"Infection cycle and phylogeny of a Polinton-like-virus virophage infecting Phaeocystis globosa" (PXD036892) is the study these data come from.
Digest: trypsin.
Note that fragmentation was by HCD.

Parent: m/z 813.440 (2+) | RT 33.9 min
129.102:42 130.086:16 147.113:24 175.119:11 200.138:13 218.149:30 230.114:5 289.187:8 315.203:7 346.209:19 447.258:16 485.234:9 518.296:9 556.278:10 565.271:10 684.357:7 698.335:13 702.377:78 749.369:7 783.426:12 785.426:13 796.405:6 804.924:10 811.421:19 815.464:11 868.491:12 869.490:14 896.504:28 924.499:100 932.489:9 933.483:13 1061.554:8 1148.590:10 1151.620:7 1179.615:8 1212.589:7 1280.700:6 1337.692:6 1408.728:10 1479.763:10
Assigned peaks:
* 129.102 = y1-H2O
* 130.086 = y1-NH3
* 147.113 = y1
* 200.138 = y2-H2O
* 218.149 = y2
* 230.114 = int. ATG
* 289.187 = y3
* 346.209 = y4
* 447.258 = y5
* 485.234 = int. PSATGA
* 518.296 = y6
* 684.357 = y8-H2O
* 698.335 = b8
* 702.377 = y8
* 783.426 = a9
* 804.924 = prec-NH3++
* 811.421 = b9
* 815.464 = y9
* 896.504 = a10
* 924.499 = b10
* 1151.620 = a13
* 1179.615 = b13
* 1280.700 = y14-H2O
* 1337.692 = b15
* 1408.728 = b16
* 1479.763 = b17
Likeliest peptide: GGRGAGQNIIPSATGAAK - 0.99
Formula: C67H116N24O23
Theoretical neutral mass: 1624.8645 Da
Cleavages seen: 9 of 17
Order not shown by the fragments: G1-N8, P11-S12